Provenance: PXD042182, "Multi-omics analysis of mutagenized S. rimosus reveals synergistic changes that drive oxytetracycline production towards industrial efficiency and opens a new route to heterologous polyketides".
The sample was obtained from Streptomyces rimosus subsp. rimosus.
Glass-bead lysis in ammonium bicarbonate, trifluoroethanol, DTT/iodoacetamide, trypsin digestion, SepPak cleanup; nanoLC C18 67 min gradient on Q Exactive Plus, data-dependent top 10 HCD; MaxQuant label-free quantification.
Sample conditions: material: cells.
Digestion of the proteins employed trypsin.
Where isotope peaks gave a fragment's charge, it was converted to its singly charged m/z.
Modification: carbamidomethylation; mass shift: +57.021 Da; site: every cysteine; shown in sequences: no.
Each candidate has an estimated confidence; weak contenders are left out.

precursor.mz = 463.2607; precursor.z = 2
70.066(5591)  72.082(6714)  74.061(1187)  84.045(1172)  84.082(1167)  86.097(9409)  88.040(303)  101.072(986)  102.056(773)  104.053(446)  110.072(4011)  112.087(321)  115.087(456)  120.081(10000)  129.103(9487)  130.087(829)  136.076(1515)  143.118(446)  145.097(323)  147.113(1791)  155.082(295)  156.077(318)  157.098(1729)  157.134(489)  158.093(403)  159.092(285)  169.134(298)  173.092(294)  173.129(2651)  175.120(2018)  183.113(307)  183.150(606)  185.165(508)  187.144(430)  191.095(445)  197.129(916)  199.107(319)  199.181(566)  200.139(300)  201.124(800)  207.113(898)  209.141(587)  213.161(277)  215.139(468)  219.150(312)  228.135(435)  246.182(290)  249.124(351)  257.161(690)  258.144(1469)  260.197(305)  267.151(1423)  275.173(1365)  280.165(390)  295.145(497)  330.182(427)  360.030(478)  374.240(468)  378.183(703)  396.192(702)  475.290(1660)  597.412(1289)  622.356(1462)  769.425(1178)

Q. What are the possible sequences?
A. GVFFTVQK
P(correct): 99%

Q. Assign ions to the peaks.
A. F immonium = 120.081, a(2) = 129.103, V immonium = 72.082, TV-CO internal = 173.129, y(1) = 147.113, b(2) = 157.098, y(4) = 475.290, y(2)-NH3 = 258.144, y(5) = 622.356, FF-CO internal = 267.151, y(2) = 275.173, T immonium = 74.061, y(6) = 769.425, Q-NH3 immonium = 84.045, K-NH3 immonium = 84.082, Q immonium = 101.072, y(1)-NH3 = 130.087, TV internal = 201.124, FFT-H2O internal = 378.183, FFT internal = 396.192, y(2)-H2O = 257.161, FF internal = 295.145, y(3) = 374.240, VQ internal = 228.135, FT internal = 249.124, TV-H2O internal = 183.113, VQ-CO internal = 200.139

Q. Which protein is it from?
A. Levodione reductase (lvr2, A0ABY3Z8T0), residues 116 to 123.

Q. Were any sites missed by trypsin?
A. Zero.

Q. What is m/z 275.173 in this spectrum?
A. At m/z 275.173 the ion is y(2), which denotes the last 2 residues (QK), charge 1+.

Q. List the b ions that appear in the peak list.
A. b2.